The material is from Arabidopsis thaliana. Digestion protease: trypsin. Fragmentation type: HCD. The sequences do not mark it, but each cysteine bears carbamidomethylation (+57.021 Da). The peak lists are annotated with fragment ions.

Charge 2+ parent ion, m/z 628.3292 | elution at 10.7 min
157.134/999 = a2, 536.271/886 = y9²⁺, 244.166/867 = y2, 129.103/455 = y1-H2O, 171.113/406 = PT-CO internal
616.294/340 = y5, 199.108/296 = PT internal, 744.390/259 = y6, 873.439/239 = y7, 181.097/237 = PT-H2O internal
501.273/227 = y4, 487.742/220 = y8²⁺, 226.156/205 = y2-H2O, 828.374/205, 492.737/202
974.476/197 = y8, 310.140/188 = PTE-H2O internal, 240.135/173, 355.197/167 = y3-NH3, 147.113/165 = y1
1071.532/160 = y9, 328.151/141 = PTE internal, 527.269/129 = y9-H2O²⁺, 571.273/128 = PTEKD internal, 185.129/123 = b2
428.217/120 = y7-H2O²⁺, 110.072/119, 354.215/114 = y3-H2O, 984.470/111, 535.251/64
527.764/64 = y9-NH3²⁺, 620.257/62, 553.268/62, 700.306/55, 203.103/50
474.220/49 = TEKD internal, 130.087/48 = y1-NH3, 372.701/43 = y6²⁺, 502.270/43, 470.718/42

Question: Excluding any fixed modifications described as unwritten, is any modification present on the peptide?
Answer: No modifications to list.

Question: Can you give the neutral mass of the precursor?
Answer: The m/z less the proton mass (1.00728), all multiplied by 2, is 1254.644 Da.

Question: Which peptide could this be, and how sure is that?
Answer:
1. ALPTEKDEQPK	99%

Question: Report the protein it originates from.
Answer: Large ribosomal subunit protein eL20w (RPL18AD, Q8L7K0), residues 15 to 25; it is shared, with other genes numbering 2.

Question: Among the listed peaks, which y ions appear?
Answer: y1, y2, y4, y5, y6, y7, y8 and y9.

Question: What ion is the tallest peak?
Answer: The ion at m/z 157.134 is a2, corresponding to the first 2 residues (AL), charge 1+, minus CO.